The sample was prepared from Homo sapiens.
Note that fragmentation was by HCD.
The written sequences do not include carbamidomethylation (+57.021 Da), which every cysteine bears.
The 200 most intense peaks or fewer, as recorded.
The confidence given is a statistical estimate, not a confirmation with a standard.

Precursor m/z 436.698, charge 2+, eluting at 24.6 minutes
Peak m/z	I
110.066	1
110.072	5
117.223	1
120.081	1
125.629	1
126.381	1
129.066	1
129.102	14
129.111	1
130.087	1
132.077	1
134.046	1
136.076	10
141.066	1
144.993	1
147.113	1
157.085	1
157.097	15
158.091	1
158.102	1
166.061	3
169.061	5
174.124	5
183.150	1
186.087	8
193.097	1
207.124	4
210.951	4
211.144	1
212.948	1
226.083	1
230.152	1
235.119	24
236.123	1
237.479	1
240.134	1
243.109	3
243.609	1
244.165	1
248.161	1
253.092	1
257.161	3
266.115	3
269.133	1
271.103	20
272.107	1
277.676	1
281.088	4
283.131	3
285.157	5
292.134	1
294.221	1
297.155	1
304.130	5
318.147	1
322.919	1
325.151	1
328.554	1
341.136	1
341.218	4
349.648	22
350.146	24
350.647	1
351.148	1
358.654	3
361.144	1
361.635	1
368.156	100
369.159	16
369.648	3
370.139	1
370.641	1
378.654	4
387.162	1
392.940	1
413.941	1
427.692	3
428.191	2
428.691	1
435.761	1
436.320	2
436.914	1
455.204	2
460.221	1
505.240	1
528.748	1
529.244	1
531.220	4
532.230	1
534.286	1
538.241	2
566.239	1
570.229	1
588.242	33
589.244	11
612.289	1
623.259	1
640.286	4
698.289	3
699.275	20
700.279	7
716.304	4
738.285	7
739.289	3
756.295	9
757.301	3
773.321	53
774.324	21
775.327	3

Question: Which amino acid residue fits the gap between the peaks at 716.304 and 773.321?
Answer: Difference 57.017, in line with glycine (G) (residue mass 57.021).

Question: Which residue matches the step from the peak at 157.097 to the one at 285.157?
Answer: The gap amounts to 128.060; the matching residue is glutamine (Q) at residue mass 128.059.

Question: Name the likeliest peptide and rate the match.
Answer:
1. VGQGYPHD - almost certain, 99%

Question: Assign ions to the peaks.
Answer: 110.072 immonium H, 129.102 a_2, 134.046 y_1, 136.076 immonium Y, 157.097 b_2, 158.091 int(GQ-CO), 158.102 b_2 13C, 186.087 int(GQ), 207.124 int(PH-CO), 235.119 int(PH), 236.123 int(PH) 13C, 243.109 int(GQG), 253.092 y_2-H2O, 257.161 a_3, 266.115 y_4²⁺, 271.103 y_2, 272.107 y_2 13C, 285.157 b_3, 318.147 int(GYP), 325.151 b_4-NH3, 349.648 y_6-H2O²⁺, 350.146 y_3-H2O, 351.148 y_3-H2O 13C, 358.654 y_6²⁺, 368.156 y_3, 369.159 y_3 13C, 378.654 y_7-NH3²⁺, 387.162 y_7²⁺, 427.692 precursor-H2O²⁺, 428.191 precursor-H2O²⁺ 13C, 428.691 precursor-H2O²⁺ 13C2, 455.204 int(GYPH), 505.240 b_5, 531.220 y_4, 570.229 y_5-H2O, 588.242 y_5, 589.244 y_5 13C, 698.289 y_6-H2O, 699.275 y_6-NH3, 700.279 y_6-NH3 13C, 716.304 y_6, 756.295 y_7-NH3, 757.301 y_7-NH3 13C, 773.321 y_7, 774.324 y_7 13C, 775.327 y_7 13C2

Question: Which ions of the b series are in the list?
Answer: b2, b3 and b5.

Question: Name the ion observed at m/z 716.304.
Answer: The peak at m/z 716.304 comes from y_6, that is, the last 6 residues (QGYPHD), charge 1+.

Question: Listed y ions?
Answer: y1, y2, y3, y4, y5, y6 and y7.

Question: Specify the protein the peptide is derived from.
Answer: NEDD8-conjugating enzyme Ubc12 (UBE2M, P61081), residues 82 to 89.